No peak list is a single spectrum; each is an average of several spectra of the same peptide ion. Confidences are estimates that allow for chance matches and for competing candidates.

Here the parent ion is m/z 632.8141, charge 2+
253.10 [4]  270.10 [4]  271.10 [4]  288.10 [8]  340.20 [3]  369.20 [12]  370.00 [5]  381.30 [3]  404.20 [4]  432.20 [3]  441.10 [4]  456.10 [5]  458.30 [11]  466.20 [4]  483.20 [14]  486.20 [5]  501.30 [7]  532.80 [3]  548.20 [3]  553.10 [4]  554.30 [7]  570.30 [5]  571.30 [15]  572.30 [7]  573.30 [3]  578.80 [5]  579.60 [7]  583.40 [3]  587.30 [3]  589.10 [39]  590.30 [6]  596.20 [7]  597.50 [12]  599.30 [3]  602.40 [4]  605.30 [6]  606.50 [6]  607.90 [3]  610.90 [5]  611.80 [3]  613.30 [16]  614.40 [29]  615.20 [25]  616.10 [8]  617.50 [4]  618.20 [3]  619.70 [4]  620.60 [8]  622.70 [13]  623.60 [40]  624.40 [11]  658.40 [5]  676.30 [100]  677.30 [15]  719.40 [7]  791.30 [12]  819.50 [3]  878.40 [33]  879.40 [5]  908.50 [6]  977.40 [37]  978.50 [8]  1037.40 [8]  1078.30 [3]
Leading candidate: WTVSDPPTYAK 99%
Elemental formula: C59H85N13O18
Theoretical neutral mass: 1263.6136 Da
Intensity explained: 52%
From protein: SNF1-like protein kinase ssp2 (ssp2, O74536)
Organism: Schizosaccharomyces pombe
Peak identities:
381.30 y3
676.30 y6
791.30 y7
878.40 y8
977.40 y9
288.10 b2
589.10 b5
270.10 b2-H2O
369.20 b3-H2O
456.10 b4-H2O
571.30 b5-H2O
623.60 precursor-H2O++
572.30 b5-H2O M+1
677.30 y6 M+1
879.40 y8 M+1
978.50 y9 M+1

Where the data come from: The specimen is from Schizosaccharomyces pombe. Dissociation method: CID. Fragment tolerance: 0.5 m/z.